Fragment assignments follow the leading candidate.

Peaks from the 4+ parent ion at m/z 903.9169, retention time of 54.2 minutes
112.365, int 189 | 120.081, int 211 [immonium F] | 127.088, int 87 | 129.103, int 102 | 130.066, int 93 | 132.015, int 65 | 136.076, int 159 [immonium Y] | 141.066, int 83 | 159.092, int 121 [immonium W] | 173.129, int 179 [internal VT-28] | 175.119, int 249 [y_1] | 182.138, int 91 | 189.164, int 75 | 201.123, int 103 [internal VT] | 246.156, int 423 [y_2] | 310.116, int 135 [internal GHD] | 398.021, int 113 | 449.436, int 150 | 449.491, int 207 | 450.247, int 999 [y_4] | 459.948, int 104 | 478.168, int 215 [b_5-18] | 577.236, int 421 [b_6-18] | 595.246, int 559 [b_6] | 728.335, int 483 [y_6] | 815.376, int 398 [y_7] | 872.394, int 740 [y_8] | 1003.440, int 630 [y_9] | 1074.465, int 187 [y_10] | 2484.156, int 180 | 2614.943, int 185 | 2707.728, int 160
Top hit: EGGHDVPSNKDVTSLDWNSDGTLLAMGSYDGFAR as its M+1 isotope (highly likely)
Explained intensity: 77%
Bonds covered: 9 of 33
Protein's organism: Homo sapiens
Neutral mass: 3611.638 Da (M+1 peak)

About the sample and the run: The biological source of the sample is Homo sapiens. Digestion was done with trypsin. Tandem mass spectra were obtained by HCD.